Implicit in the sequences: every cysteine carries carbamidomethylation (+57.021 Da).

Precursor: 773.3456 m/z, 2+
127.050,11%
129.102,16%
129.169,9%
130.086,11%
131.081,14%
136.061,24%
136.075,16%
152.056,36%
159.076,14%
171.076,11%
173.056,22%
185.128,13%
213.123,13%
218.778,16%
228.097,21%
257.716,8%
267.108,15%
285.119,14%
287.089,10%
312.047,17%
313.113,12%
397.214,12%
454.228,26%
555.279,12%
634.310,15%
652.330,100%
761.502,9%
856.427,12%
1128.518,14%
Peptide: GDGTSGTNGFPTGSYK
Conf.: probable
Mods: none
Molecular formula: C65H96N18O26
Precursor mass error: +1.5 ppm
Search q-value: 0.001
Species: Planoprotostelium fungivorum
Neutral mass: 1544.677 Da
Cleavage: one end was not made by the enzyme
Order not fixed by the main ion series: G1-D2, G3-S5, G6-N8, G9-F10, S14-K16
Peak annotations:
652.330,y6
454.228,y4
173.056,b2
129.102,y1-H2O
136.075,Imm-Y
634.310,y6-H2O
1128.518,y11
131.081,internal GT-CO
159.076,internal GT
397.214,y3
555.279,y5
313.113,b4-H2O
856.427,y8
130.086,y1-NH3

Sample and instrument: The digest was prepared with trypsin. Acquisition was done on Q Exactive HF.